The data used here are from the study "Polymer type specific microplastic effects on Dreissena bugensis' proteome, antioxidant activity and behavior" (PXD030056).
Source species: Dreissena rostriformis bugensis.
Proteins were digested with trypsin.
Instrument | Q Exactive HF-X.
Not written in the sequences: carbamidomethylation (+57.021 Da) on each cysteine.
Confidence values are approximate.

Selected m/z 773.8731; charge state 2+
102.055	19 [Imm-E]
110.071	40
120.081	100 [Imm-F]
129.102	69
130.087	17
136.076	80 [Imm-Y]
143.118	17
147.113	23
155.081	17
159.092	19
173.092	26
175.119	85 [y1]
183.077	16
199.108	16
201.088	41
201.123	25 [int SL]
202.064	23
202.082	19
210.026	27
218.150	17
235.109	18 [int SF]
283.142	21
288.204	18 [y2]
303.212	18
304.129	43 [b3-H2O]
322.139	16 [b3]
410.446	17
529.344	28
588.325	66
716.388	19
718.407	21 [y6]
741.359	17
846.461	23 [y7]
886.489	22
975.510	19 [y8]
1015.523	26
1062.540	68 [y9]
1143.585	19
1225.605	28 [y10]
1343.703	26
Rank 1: SSFYSEQSLTELR - secure
Explained intensity: 46%
Backbone bonds with an ion: 7 of 12
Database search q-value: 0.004
Neutral mass: 1545.732 Da
Cleavage: one end was not made by the enzyme